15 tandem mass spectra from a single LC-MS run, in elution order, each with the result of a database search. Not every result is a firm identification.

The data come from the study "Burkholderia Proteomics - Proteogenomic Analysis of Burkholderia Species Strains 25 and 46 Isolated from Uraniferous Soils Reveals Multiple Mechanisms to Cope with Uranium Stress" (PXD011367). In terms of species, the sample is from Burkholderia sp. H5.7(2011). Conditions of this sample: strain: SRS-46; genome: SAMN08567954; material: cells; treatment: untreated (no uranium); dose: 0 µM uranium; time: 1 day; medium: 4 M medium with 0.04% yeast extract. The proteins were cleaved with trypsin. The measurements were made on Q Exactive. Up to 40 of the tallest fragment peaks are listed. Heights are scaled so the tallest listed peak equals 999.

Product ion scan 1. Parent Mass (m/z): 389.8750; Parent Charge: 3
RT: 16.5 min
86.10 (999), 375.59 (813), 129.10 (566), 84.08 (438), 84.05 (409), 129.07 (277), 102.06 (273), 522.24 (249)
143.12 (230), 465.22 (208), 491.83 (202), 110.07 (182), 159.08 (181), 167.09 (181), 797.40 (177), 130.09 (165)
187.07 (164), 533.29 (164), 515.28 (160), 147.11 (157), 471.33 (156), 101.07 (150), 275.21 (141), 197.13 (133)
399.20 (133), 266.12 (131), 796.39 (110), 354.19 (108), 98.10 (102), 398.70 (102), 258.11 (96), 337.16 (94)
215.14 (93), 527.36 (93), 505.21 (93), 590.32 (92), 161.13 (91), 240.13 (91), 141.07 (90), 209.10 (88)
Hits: {"H[Carbamidomethyl]AAQGLEEKK": "55%", "[Carbamidomethyl]-HAAQGLEEKK": "20%"}
Annotated peaks for the first candidate:
86.10 (999) "imm L/I", 375.59 (813) "unassigned", 129.10 (566) "y1-H2O", 84.08 (438) "imm K-NH3", 84.05 (409) "imm E-H2O", 129.07 (277) "unassigned", 102.06 (273) "imm E", 522.24 (249) "b5"
143.12 (230) "unassigned", 465.22 (208) "b4", 491.83 (202) "unassigned", 110.07 (182) "imm H", 159.08 (181) "unassigned", 167.09 (181) "a1", 797.40 (177) "unassigned", 130.09 (165) "y1-NH3"
187.07 (164) "unassigned", 533.29 (164) "y4", 515.28 (160) "y4-H2O", 147.11 (157) "y1", 471.33 (156) "unassigned", 101.07 (150) "imm Q", 275.21 (141) "y2", 197.13 (133) "unassigned"
399.20 (133) "unassigned", 266.12 (131) "b2", 796.39 (110) "unassigned", 354.19 (108) "unassigned", 98.10 (102) "unassigned", 398.70 (102) "unassigned", 258.11 (96) "unassigned", 337.16 (94) "b3"
215.14 (93) "unassigned", 527.36 (93) "unassigned", 505.21 (93) "b5-NH3", 590.32 (92) "unassigned", 161.13 (91) "unassigned", 240.13 (91) "unassigned", 141.07 (90) "unassigned", 209.10 (88) "unassigned"

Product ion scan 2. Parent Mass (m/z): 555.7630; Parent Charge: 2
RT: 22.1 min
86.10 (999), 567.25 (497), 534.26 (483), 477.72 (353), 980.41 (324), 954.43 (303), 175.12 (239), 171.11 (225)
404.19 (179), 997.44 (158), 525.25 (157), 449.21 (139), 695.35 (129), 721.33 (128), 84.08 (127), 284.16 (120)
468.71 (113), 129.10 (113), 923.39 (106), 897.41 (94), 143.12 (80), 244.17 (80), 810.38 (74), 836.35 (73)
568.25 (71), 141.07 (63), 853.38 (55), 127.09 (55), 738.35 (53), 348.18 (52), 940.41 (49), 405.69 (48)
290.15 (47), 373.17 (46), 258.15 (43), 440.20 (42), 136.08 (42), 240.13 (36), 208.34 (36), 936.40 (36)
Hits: unidentified

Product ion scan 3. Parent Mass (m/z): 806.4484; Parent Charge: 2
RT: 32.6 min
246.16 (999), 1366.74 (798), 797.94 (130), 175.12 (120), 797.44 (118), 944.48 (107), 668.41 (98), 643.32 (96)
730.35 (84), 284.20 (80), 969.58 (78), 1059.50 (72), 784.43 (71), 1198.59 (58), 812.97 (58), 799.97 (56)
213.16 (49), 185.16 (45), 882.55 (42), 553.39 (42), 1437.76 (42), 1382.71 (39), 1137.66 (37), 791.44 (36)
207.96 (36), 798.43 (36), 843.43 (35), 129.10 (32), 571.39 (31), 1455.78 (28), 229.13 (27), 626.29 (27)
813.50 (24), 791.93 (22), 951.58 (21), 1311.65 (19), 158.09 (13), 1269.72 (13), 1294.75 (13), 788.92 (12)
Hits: none found

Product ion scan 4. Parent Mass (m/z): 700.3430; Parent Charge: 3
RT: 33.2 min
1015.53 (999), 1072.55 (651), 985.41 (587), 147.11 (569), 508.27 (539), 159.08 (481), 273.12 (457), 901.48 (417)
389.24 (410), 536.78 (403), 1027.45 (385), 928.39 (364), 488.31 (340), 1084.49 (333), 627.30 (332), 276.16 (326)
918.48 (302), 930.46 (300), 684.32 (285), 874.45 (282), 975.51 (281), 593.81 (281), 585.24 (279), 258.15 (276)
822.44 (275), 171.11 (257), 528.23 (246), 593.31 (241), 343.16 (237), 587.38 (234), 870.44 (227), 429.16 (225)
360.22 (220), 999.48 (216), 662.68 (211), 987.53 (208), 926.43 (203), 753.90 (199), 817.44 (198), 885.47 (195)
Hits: {"TGNAGFH[Carbamidomethyl]QDVPTDDVVIEK": "30%", "TGNAGFHQD[Carbamidomethyl]VPTDDVVIEK": "25%", "TGNAGFHQDVPTD[Carbamidomethyl]DVVIEK": "10%", "TGNAGFHQDVPTDD[Carbamidomethyl]VVIEK": "10%"}
Annotated peaks for the first candidate:
1015.53 (999) "y9", 1072.55 (651) "unassigned", 985.41 (587) "b9", 147.11 (569) "y1", 508.27 (539) "y9++", 159.08 (481) "b2", 273.12 (457) "b3", 901.48 (417) "unassigned"
389.24 (410) "y3", 536.78 (403) "unassigned", 1027.45 (385) "unassigned", 928.39 (364) "unassigned", 488.31 (340) "y4", 1084.49 (333) "b10", 627.30 (332) "int. PTDDVV", 276.16 (326) "y2"
918.48 (302) "y8", 930.46 (300) "unassigned", 684.32 (285) "unassigned", 874.45 (282) "unassigned", 975.51 (281) "unassigned", 593.81 (281) "unassigned", 585.24 (279) "unassigned", 258.15 (276) "y2-H2O"
822.44 (275) "unassigned", 171.11 (257) "unassigned", 528.23 (246) "unassigned", 593.31 (241) "unassigned", 343.16 (237) "int. QDV", 587.38 (234) "y5", 870.44 (227) "unassigned", 429.16 (225) "unassigned"
360.22 (220) "unassigned", 999.48 (216) "y18++", 662.68 (211) "unassigned", 987.53 (208) "unassigned", 926.43 (203) "unassigned", 753.90 (199) "unassigned", 817.44 (198) "y7", 885.47 (195) "unassigned"

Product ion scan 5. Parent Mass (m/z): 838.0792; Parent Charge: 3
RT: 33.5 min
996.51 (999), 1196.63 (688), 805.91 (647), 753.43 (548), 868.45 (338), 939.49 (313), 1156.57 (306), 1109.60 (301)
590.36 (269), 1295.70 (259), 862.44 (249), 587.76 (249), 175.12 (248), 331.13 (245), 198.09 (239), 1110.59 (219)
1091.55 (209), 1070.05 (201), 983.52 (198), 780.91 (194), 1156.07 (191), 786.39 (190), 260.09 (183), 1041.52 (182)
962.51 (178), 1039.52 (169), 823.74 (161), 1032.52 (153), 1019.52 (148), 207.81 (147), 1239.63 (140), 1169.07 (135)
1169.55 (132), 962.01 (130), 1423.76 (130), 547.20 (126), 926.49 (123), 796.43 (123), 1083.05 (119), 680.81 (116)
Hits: {"ASGDTDAK[Carbamyl]YHQVSLGADYSLSKR": "50%", "[Carbamyl]-ASGDTDAKYHQVSLGADYSLSKR": "30%"}
Annotated peaks for the first candidate:
996.51 (999) "y9", 1196.63 (688) "y11", 805.91 (647) "unassigned", 753.43 (548) "y6", 868.45 (338) "y7", 939.49 (313) "y8", 1156.57 (306) "unassigned", 1109.60 (301) "y10"
590.36 (269) "y5", 1295.70 (259) "y12", 862.44 (249) "y15++", 587.76 (249) "unassigned", 175.12 (248) "y1", 331.13 (245) "b4", 198.09 (239) "b3-H2O", 1110.59 (219) "unassigned"
1091.55 (209) "y19++", 1070.05 (201) "unassigned", 983.52 (198) "y17++", 780.91 (194) "y14++", 1156.07 (191) "unassigned", 786.39 (190) "unassigned", 260.09 (183) "int. SGD", 1041.52 (182) "unassigned"
962.51 (178) "unassigned", 1039.52 (169) "unassigned", 823.74 (161) "unassigned", 1032.52 (153) "y18-NH3++", 1019.52 (148) "unassigned", 207.81 (147) "unassigned", 1239.63 (140) "unassigned", 1169.07 (135) "y21-NH3++"
1169.55 (132) "b22++", 962.01 (130) "unassigned", 1423.76 (130) "y13", 547.20 (126) "b6", 926.49 (123) "unassigned", 796.43 (123) "unassigned", 1083.05 (119) "unassigned", 680.81 (116) "unassigned"

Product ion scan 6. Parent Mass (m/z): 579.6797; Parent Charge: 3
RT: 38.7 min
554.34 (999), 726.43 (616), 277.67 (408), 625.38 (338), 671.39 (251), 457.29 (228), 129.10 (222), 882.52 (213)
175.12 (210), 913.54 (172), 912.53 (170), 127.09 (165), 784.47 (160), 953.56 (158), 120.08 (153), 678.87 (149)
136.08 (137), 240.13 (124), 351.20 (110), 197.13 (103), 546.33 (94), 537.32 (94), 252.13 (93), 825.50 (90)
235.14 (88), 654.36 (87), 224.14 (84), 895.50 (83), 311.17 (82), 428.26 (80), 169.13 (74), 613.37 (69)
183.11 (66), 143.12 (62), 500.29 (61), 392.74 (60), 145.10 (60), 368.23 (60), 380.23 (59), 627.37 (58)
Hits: {"[Carbamyl]-KPVVGFIAGVTAPPGKR": "70%"}
Annotated peaks:
554.34 (999) "y5", 726.43 (616) "y7", 277.67 (408) "y5++", 625.38 (338) "y6", 671.39 (251) "b6", 457.29 (228) "y4", 129.10 (222) "unassigned", 882.52 (213) "y9"
175.12 (210) "y1", 913.54 (172) "b9 iso1", 912.53 (170) "b9", 127.09 (165) "unassigned", 784.47 (160) "b7", 953.56 (158) "y10", 120.08 (153) "imm F", 678.87 (149) "unassigned"
136.08 (137) "unassigned", 240.13 (124) "unassigned", 351.20 (110) "b3-NH3", 197.13 (103) "int. PV", 546.33 (94) "unassigned", 537.32 (94) "y5-NH3", 252.13 (93) "b2-NH3", 825.50 (90) "y8"
235.14 (88) "unassigned", 654.36 (87) "b6-NH3", 224.14 (84) "unassigned", 895.50 (83) "b9-NH3", 311.17 (82) "unassigned", 428.26 (80) "b8++", 169.13 (74) "int. PV-CO", 613.37 (69) "int. PVVGFI"
183.11 (66) "unassigned", 143.12 (62) "unassigned", 500.29 (61) "int. PVVGF", 392.74 (60) "b7++", 145.10 (60) "unassigned", 368.23 (60) "b3", 380.23 (59) "unassigned", 627.37 (58) "unassigned"

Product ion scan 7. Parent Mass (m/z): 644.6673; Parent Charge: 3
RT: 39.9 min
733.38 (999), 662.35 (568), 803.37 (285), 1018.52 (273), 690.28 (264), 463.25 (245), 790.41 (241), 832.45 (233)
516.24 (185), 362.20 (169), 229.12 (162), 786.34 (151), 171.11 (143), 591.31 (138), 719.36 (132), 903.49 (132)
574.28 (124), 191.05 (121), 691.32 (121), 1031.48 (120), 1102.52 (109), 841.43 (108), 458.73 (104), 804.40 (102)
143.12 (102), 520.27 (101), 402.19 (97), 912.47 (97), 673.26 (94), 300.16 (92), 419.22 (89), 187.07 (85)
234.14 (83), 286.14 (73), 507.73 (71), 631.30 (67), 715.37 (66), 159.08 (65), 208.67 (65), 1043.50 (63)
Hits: {"[Carbamidomethyl]-MNKQELIDAVAAQTGASK": "35%", "MNKQE[Carbamidomethyl]LIDAVAAQTGASK": "15%", "M[Carbamidomethyl]NKQELIDAVAAQTGASK": "15%", "MNK[Carbamidomethyl]QELIDAVAAQTGASK": "5%"}
Annotated peaks for the first candidate:
733.38 (999) "y8", 662.35 (568) "y7", 803.37 (285) "unassigned", 1018.52 (273) "y11", 690.28 (264) "unassigned", 463.25 (245) "y5", 790.41 (241) "unassigned", 832.45 (233) "y9"
516.24 (185) "unassigned", 362.20 (169) "y4", 229.12 (162) "int. ID", 786.34 (151) "unassigned", 171.11 (143) "int. AV", 591.31 (138) "y6", 719.36 (132) "unassigned", 903.49 (132) "y10"
574.28 (124) "y6-NH3", 191.05 (121) "unassigned", 691.32 (121) "unassigned", 1031.48 (120) "unassigned", 1102.52 (109) "unassigned", 841.43 (108) "unassigned", 458.73 (104) "unassigned", 804.40 (102) "unassigned"
143.12 (102) "int. AV-CO", 520.27 (101) "unassigned", 402.19 (97) "unassigned", 912.47 (97) "unassigned", 673.26 (94) "unassigned", 300.16 (92) "int. IDA", 419.22 (89) "unassigned", 187.07 (85) "int. DA"
234.14 (83) "y2", 286.14 (73) "int. DAV", 507.73 (71) "unassigned", 631.30 (67) "unassigned", 715.37 (66) "y8-H2O", 159.08 (65) "int. TG", 208.67 (65) "unassigned", 1043.50 (63) "unassigned"

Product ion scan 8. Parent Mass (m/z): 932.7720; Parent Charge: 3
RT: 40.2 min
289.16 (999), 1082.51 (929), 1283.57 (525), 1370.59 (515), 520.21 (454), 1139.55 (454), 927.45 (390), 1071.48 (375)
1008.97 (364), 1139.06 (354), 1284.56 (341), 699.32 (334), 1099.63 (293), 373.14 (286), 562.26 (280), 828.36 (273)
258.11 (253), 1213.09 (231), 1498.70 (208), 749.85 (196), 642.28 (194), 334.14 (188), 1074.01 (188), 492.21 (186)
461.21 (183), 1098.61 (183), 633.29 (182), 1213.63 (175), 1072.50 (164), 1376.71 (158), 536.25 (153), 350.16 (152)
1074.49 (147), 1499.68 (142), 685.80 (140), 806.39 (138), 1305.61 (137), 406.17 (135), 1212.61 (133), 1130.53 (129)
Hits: unassigned

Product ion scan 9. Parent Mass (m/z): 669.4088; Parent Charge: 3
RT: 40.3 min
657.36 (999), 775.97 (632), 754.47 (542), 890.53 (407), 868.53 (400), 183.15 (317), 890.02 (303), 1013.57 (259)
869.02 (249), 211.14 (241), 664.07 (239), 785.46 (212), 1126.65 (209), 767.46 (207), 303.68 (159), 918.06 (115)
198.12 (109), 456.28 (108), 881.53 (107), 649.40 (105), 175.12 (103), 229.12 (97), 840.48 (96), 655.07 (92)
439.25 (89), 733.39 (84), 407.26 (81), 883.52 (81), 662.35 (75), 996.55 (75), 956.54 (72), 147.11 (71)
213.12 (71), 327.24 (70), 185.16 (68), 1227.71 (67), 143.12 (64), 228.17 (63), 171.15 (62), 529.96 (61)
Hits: {"KVVEPLITLGK[Carbamyl]KPSLANR": "85%"}
Matched intensity: 61%
Bonds covered: 11 of 17
Annotated peaks:
657.36 (999) "y6", 775.97 (632) "y14++", 754.47 (542) "unassigned", 890.53 (407) "y16++ iso1", 868.53 (400) "unassigned", 183.15 (317) "unassigned", 890.02 (303) "y16++", 1013.57 (259) "y9"
869.02 (249) "unassigned", 211.14 (241) "b2-NH3", 664.07 (239) "unassigned", 785.46 (212) "y7", 1126.65 (209) "y10", 767.46 (207) "b14++", 303.68 (159) "unassigned", 918.06 (115) "unassigned"
198.12 (109) "unassigned", 456.28 (108) "b4", 881.53 (107) "y16-NH3++", 649.40 (105) "b6-NH3", 175.12 (103) "y1", 229.12 (97) "int. VE", 840.48 (96) "y15++", 655.07 (92) "unassigned"
439.25 (89) "b4-NH3", 733.39 (84) "unassigned", 407.26 (81) "unassigned", 883.52 (81) "unassigned", 662.35 (75) "unassigned", 996.55 (75) "y9-NH3", 956.54 (72) "y8", 147.11 (71) "unassigned"
213.12 (71) "unassigned", 327.24 (70) "b3", 185.16 (68) "unassigned", 1227.71 (67) "y11", 143.12 (64) "unassigned", 228.17 (63) "b2", 171.15 (62) "unassigned", 529.96 (61) "unassigned"

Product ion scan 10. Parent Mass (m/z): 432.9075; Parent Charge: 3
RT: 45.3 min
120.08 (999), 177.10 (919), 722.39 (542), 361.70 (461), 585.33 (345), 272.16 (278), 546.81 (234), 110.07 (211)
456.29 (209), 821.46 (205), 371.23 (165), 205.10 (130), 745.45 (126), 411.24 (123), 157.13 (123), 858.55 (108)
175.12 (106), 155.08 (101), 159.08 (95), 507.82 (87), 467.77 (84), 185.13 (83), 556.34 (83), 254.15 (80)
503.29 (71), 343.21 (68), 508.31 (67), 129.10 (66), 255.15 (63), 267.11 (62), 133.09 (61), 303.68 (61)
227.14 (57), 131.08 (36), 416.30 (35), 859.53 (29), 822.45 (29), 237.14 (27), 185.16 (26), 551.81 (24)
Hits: none found

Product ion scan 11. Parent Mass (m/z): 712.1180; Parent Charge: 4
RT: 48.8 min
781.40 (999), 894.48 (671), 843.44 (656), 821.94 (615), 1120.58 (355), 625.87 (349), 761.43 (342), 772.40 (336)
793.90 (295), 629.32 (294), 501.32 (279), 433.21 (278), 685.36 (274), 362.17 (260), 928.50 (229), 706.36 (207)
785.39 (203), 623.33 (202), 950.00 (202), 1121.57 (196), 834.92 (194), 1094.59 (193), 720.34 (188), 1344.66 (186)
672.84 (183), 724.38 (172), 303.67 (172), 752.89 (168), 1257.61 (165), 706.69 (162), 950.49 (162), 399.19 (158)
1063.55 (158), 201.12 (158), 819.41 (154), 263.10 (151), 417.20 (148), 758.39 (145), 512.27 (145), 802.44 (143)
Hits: {"AVFDVMGVQNVVAK[Carbamyl]SHGSTNPYNLVR": "90%"}
Matched intensity: 43%
Bonds covered: 13 of 25
Annotated peaks:
781.40 (999) "unassigned", 894.48 (671) "unassigned", 843.44 (656) "y15++", 821.94 (615) "unassigned", 1120.58 (355) "y10", 625.87 (349) "unassigned", 761.43 (342) "y6", 772.40 (336) "unassigned"
793.90 (295) "y14++", 629.32 (294) "y11++", 501.32 (279) "y4", 433.21 (278) "b4", 685.36 (274) "unassigned", 362.17 (260) "int. VFD", 928.50 (229) "unassigned", 706.36 (207) "unassigned"
785.39 (203) "y14-NH3++", 623.33 (202) "unassigned", 950.00 (202) "y17++", 1121.57 (196) "unassigned", 834.92 (194) "y15-NH3++", 1094.59 (193) "unassigned", 720.34 (188) "b7", 1344.66 (186) "y12"
672.84 (183) "y12++", 724.38 (172) "unassigned", 303.67 (172) "unassigned", 752.89 (168) "unassigned", 1257.61 (165) "unassigned", 706.69 (162) "unassigned", 950.49 (162) "unassigned", 399.19 (158) "unassigned"
1063.55 (158) "y9", 201.12 (158) "unassigned", 819.41 (154) "b8", 263.10 (151) "int. FD", 417.20 (148) "unassigned", 758.39 (145) "y13++", 512.27 (145) "unassigned", 802.44 (143) "unassigned"

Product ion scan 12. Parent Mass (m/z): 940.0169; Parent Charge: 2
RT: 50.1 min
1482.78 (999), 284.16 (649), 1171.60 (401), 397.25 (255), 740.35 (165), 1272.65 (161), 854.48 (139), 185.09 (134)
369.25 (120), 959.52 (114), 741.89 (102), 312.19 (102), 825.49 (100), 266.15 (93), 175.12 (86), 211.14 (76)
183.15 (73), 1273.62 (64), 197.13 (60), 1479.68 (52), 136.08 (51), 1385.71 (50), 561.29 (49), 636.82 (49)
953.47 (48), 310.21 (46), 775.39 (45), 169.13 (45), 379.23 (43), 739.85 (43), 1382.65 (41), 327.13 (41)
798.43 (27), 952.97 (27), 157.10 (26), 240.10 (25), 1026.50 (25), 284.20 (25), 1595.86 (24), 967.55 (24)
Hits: {"SPVLPITPDAIVDE[Carbamidomethyl]TVR": "65%", "SPVLPITPDAIVD[Carbamidomethyl]ETVR": "5%"}
Annotated peaks for the first candidate:
1482.78 (999) "y13", 284.16 (649) "b3", 1171.60 (401) "y10", 397.25 (255) "b4", 740.35 (165) "unassigned", 1272.65 (161) "y11", 854.48 (139) "unassigned", 185.09 (134) "b2"
369.25 (120) "a4", 959.52 (114) "y8", 741.89 (102) "y13++", 312.19 (102) "int. PIT", 825.49 (100) "unassigned", 266.15 (93) "b3-H2O", 175.12 (86) "y1", 211.14 (76) "int. LP"
183.15 (73) "int. LP-CO", 1273.62 (64) "unassigned", 197.13 (60) "int. PV", 1479.68 (52) "unassigned", 136.08 (51) "unassigned", 1385.71 (50) "unassigned", 561.29 (49) "y4", 636.82 (49) "y11++"
953.47 (48) "unassigned", 310.21 (46) "int. PVL", 775.39 (45) "y6", 169.13 (45) "int. PV-CO", 379.23 (43) "b4-H2O", 739.85 (43) "unassigned", 1382.65 (41) "unassigned", 327.13 (41) "unassigned"
798.43 (27) "y14++", 952.97 (27) "unassigned", 157.10 (26) "a2", 240.10 (25) "unassigned", 1026.50 (25) "unassigned", 284.20 (25) "int. AIV", 1595.86 (24) "y14", 967.55 (24) "unassigned"

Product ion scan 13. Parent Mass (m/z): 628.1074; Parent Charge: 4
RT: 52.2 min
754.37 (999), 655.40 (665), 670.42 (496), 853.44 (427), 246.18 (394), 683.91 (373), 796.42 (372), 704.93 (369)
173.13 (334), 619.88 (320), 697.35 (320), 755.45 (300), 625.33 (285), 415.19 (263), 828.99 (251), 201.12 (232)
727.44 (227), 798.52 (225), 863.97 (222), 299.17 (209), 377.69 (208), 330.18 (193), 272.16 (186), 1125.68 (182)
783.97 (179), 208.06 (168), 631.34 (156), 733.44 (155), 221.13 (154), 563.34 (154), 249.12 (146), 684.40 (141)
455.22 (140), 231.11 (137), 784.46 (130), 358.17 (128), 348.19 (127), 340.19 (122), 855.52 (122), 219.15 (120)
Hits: {"GGKD[Carbamidomethyl]PLEVFTVALNNVKPVVEVK": "30%", "[Carbamidomethyl]-GGKDPLEVFTVALNNVKPVVEVK": "25%", "GGK[Carbamidomethyl]DPLEVFTVALNNVKPVVEVK": "10%", "GGKDPLE[Carbamidomethyl]VFTVALNNVKPVVEVK": "5%"}
Annotated peaks for the first candidate:
754.37 (999) "b7", 655.40 (665) "y12++", 670.42 (496) "y6", 853.44 (427) "b8", 246.18 (394) "y2", 683.91 (373) "unassigned", 796.42 (372) "unassigned", 704.93 (369) "y13++"
173.13 (334) "int. TV-CO", 619.88 (320) "y11++", 697.35 (320) "unassigned", 755.45 (300) "y14++", 625.33 (285) "b6", 415.19 (263) "b4", 828.99 (251) "y15++", 201.12 (232) "int. TV"
727.44 (227) "unassigned", 798.52 (225) "unassigned", 863.97 (222) "unassigned", 299.17 (209) "int. ALN", 377.69 (208) "b7++", 330.18 (193) "int. VFT-H2O", 272.16 (186) "int. TVA", 1125.68 (182) "unassigned"
783.97 (179) "unassigned", 208.06 (168) "unassigned", 631.34 (156) "unassigned", 733.44 (155) "unassigned", 221.13 (154) "int. FT-CO", 563.34 (154) "y10++", 249.12 (146) "int. FT", 684.40 (141) "unassigned"
455.22 (140) "unassigned", 231.11 (137) "int. FT-H2O", 784.46 (130) "unassigned", 358.17 (128) "int. GKD[Carbamidomethyl]", 348.19 (127) "int. VFT", 340.19 (122) "int. PLE", 855.52 (122) "unassigned", 219.15 (120) "unassigned"

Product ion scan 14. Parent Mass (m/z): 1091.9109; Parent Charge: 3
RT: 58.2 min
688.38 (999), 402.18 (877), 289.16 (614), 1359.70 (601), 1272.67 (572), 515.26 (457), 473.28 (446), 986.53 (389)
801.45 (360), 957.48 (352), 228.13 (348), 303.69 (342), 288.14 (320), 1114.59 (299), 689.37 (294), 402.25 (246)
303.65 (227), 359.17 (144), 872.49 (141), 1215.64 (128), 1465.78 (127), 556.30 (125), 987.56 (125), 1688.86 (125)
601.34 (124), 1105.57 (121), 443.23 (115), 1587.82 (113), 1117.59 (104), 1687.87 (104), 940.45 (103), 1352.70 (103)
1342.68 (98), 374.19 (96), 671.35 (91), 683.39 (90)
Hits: {"[Carbamyl]-MLNINTNILSLSTQTNLSGTQNALSQAINR": "85%"}
Matched intensity: 79%
Bonds covered: 17 of 29
Annotated peaks:
688.38 (999) "y6", 402.18 (877) "b3", 289.16 (614) "y2", 1359.70 (601) "y13", 1272.67 (572) "y12", 515.26 (457) "b4", 473.28 (446) "y4", 986.53 (389) "y9"
801.45 (360) "y7", 957.48 (352) "b8", 228.13 (348) "int. LN", 303.69 (342) "unassigned", 288.14 (320) "b2", 1114.59 (299) "y10", 689.37 (294) "unassigned", 402.25 (246) "y3"
303.65 (227) "unassigned", 359.17 (144) "unassigned", 872.49 (141) "y8", 1215.64 (128) "y11", 1465.78 (127) "unassigned", 556.30 (125) "unassigned", 987.56 (125) "unassigned", 1688.86 (125) "unassigned"
601.34 (124) "y5", 1105.57 (121) "unassigned", 443.23 (115) "int. NINT", 1587.82 (113) "unassigned", 1117.59 (104) "unassigned", 1687.87 (104) "b15", 940.45 (103) "b8-NH3", 1352.70 (103) "unassigned"
1342.68 (98) "y13-NH3", 374.19 (96) "a3", 671.35 (91) "y6-NH3", 683.39 (90) "unassigned"

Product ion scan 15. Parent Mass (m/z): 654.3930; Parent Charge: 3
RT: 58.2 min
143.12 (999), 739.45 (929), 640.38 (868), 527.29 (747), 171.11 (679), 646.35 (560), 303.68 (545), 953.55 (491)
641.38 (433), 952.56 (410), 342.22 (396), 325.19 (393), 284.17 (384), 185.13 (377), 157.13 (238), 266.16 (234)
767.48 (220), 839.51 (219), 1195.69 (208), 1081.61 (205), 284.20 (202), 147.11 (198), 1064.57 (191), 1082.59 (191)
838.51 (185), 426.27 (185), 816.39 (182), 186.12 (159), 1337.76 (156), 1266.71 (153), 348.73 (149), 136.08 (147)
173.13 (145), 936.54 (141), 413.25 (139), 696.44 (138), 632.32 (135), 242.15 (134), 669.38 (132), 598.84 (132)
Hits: {"AVK[Carbamyl]AVLAALENVVLGSVHK": "85%", "[Carbamyl]-AVKAVLAALENVVLGSVHK": "5%"}
Matched intensity: 67%
Bonds covered: 13 of 18
Annotated peaks for the first candidate:
143.12 (999) "a2", 739.45 (929) "y7", 640.38 (868) "y6", 527.29 (747) "y5", 171.11 (679) "b2", 646.35 (560) "unassigned", 303.68 (545) "unassigned", 953.55 (491) "unassigned"
641.38 (433) "unassigned", 952.56 (410) "y9", 342.22 (396) "b3", 325.19 (393) "b3-NH3", 284.17 (384) "y2", 185.13 (377) "int. LA", 157.13 (238) "int. LA-CO", 266.16 (234) "y2-H2O"
767.48 (220) "b8", 839.51 (219) "b17++", 1195.69 (208) "unassigned", 1081.61 (205) "y10", 284.20 (202) "unassigned", 147.11 (198) "y1", 1064.57 (191) "y10-NH3", 1082.59 (191) "unassigned"
838.51 (185) "y8", 426.27 (185) "int. NVVL", 816.39 (182) "unassigned", 186.12 (159) "unassigned", 1337.76 (156) "unassigned", 1266.71 (153) "unassigned", 348.73 (149) "b7++", 136.08 (147) "unassigned"
173.13 (145) "unassigned", 936.54 (141) "unassigned", 413.25 (139) "b4", 696.44 (138) "b7", 632.32 (135) "unassigned", 242.15 (134) "unassigned", 669.38 (132) "unassigned", 598.84 (132) "unassigned"